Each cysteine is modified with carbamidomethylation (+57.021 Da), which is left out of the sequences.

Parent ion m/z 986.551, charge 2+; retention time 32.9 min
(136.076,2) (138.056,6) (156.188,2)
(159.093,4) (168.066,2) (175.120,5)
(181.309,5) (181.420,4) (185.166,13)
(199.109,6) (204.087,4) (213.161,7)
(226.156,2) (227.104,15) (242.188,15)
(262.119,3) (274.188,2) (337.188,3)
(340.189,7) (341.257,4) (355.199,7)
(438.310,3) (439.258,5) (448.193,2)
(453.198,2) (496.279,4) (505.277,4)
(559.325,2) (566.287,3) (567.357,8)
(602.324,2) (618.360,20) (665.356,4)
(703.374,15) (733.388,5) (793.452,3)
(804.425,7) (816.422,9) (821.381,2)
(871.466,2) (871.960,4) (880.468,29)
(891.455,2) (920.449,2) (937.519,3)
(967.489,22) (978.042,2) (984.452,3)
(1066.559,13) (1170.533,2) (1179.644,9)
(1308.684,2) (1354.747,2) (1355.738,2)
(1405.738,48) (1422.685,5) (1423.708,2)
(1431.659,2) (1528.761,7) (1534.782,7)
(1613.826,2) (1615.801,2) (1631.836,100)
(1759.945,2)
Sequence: VLKPEPELVYADLGSSVR, 99%
Formula: C89H146N22O28
Backbone bonds with an ion: 14 of 17
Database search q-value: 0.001
From protein: Polymeric immunoglobulin receptor (PIGR, A0A9L0T780)
Taxon: Equus caballus
Measured neutral mass: 1971.087 Da
Cleavage: one end was not made by the enzyme
Residues the ladder does not order: V1-L2, G14-S16
Peak assignments: Y immonium 136.076, y_1 175.120, a_2 185.166, int PE-CO 199.109, b_2 213.161, int KP 226.156, int PE 227.104, int LK 242.188, y_2 274.188, int KPE-H2O 337.188, int PEL 340.189, b_3 341.257, int KPE 355.199, b_4 438.310, int PELV 439.258, int PEPE 453.198, y_5 505.277, int PEPEL 566.287, b_5 567.357, int PELVY 602.324, y_6 618.360, int PEPELV 665.356, y_13++ 703.374, y_7 733.388, b_7 793.452, y_8 804.425, y_15++ 816.422, y_16-H2O++ 871.466, y_16-NH3++ 871.960, y_16++ 880.468, y_9 967.489, p-NH3++ 978.042, y_10 1066.559, y_11 1179.644, y_12 1308.684, y_13 1405.738, y_14 1534.782, y_15-H2O 1613.826, y_15 1631.836, y_16 1759.945

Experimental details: Material from Equus caballus was analysed. The sample: material: airway mucus from bronchoalveolar lavage fluid; extract: Alcian Blue precipitated mucus pellet, FASP tryptic digest. Digestion was done with trypsin. How were the spectra acquired? On Q Exactive HF, using HCD.